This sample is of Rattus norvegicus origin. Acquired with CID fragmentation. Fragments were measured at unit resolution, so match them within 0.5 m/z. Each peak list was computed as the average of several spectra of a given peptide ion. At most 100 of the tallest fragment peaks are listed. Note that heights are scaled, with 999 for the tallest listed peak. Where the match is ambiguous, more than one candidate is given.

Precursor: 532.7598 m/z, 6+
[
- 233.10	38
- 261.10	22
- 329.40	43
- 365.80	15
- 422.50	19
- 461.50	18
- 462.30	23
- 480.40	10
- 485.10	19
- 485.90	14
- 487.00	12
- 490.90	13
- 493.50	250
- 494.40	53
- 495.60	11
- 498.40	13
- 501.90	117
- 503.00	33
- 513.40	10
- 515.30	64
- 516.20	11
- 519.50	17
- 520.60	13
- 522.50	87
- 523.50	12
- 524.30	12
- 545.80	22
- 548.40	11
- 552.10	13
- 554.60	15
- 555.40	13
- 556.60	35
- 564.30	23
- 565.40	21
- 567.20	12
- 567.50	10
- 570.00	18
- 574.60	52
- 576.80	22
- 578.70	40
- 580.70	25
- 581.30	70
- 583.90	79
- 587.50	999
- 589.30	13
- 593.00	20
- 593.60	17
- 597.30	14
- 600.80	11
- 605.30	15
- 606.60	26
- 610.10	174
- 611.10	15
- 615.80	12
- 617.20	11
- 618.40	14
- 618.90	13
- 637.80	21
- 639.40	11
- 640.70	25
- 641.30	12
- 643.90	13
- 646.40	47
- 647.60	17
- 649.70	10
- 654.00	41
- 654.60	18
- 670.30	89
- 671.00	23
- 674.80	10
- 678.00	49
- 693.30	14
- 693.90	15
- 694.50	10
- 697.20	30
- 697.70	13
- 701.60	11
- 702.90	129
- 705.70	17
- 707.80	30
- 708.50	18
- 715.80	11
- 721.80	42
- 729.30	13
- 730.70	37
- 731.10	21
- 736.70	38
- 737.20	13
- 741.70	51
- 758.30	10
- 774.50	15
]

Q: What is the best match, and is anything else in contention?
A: FLSHC(+57.02)LLVTLAC(+57.02)HHPGDFTPAM(+15.99)HASLDK, 99%

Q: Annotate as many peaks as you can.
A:
462.30  y4
670.30  y6
493.50  y9^2+
501.90  y14^3+
261.10  b2
702.90  b18^3+
515.30  y5-H2O
233.10  a2
516.20  y5-H2O isotope

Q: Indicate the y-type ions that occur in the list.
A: y4, y6, y9 and y14.

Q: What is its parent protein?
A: Hemoglobin subunit alpha-1/2 (Hba1, P01946), residues 101 to 128.

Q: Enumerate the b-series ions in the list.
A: b2 and b18.

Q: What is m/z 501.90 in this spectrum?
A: At m/z 501.90: y14^3+, corresponding to the last 14 residues (PGDFTPAMHASLDK), charge 3+.